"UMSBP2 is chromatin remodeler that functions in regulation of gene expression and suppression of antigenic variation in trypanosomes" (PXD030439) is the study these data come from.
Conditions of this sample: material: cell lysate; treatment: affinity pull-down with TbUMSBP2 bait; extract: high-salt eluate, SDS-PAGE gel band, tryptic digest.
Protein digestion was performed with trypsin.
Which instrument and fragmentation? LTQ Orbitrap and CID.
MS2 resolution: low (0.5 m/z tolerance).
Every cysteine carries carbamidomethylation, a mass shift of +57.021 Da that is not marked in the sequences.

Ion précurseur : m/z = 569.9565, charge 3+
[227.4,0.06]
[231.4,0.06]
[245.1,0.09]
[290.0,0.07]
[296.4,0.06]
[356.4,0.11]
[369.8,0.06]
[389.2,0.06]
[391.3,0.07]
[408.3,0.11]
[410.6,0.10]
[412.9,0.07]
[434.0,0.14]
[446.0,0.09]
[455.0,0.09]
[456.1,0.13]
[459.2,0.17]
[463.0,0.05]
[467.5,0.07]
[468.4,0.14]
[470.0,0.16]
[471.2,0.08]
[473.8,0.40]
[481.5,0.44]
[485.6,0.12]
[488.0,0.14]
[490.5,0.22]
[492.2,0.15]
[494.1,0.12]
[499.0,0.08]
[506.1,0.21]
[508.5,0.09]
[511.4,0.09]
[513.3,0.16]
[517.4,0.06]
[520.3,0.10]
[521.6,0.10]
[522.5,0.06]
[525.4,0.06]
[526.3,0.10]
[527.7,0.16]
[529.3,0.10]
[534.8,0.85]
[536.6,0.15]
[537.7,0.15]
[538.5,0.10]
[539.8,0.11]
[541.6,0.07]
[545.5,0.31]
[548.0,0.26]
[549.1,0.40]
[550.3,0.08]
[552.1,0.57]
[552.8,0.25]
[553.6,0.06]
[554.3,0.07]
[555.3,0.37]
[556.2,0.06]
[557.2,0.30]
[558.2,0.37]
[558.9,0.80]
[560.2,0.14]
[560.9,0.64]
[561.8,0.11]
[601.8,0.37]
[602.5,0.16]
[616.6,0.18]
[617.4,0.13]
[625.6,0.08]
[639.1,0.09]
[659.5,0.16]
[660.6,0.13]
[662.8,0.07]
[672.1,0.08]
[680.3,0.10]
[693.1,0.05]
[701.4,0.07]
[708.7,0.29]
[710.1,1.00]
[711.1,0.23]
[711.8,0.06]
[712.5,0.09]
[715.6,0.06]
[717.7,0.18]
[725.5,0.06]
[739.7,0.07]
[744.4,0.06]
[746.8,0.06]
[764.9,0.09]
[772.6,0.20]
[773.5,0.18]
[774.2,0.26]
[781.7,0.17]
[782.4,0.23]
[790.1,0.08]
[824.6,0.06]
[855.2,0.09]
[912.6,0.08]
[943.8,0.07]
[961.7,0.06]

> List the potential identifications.
CETDLKHIHDAIQK
Match confidence: 0.99

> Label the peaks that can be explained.
  710.1 y12^2
  558.9 b9-H2O^2
  481.5 y8^2
  473.8 y12^3
  601.8 y10^2
  545.5 y9^2
  506.1 b4
  717.7 b12^2
  781.7 b13^2
  459.2 y4
  659.5 y11^2
  356.4 y6^2
  625.6 b10^2
  391.3 b3
  290.0 b2
  412.9 y7^2
  824.6 y7

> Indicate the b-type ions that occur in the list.
b2, b3, b4, b10, b12 and b13.

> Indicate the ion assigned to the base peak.
You are looking at y12^2 at m/z 710.1, which corresponds to the last 12 residues (TDLKHIHDAIQK), charge 2+.

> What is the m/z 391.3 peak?
The m/z 391.3 peak is b3, meaning the first 3 residues (CET), charge 1+.